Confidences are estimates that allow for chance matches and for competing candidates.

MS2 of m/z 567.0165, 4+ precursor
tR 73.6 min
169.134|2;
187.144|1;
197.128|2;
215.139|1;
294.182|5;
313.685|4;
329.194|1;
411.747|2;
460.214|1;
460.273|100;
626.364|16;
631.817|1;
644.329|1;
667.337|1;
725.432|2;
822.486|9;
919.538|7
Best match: AGVM(ox)TPVSAC(cam)SSGSEAIAHAW(kyn)R (confidence 35%); anything else (confidence 65%)
Measured neutral mass: 2264.037 Da
Fragment annotation: 644.33 y(5)

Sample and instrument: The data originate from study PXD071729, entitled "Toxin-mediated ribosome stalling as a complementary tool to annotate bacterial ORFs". Sample organism: Mycobacterium tuberculosis H37Rv. Proteins were digested with trypsin. Instrument for these spectra: Orbitrap Eclipse.